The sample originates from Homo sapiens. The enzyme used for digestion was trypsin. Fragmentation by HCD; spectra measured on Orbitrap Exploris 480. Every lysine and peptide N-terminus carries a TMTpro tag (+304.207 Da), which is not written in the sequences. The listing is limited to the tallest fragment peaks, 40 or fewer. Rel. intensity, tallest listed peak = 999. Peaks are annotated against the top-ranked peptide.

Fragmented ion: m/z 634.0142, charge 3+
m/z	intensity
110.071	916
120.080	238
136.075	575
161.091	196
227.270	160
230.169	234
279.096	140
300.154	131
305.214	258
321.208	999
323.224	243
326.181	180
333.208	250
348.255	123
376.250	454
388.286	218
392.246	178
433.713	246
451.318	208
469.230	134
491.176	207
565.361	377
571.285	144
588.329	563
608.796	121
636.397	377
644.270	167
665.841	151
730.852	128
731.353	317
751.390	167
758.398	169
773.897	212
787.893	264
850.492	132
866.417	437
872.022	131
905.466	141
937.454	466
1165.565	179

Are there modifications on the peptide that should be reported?
No modifications to list.

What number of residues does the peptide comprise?
Length: 12 residues.

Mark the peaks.
451.318 = y1; 565.361 = y2; 636.397 = y3; 850.492 = y5; 376.250 = b1; 588.329 = b3; 751.390 = b4; 866.417 = b5; 937.454 = b6; 1165.565 = b8; 348.255 = a1; 300.154 = internal DAL; 491.176 = internal PDYD; 136.075 = Y immonium; 305.214 = tag ion

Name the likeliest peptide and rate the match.
APDYDALDVANK
Estimated probability: 99%

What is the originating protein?
Large ribosomal subunit protein uL23 (RPL23A, P62750), residues 141 to 152.

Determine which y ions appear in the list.
y1, y2, y3 and y5.

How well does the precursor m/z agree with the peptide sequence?
That is an error of -1.4 ppm, since the calculated m/z is 634.0151.

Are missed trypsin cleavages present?
No missed sites.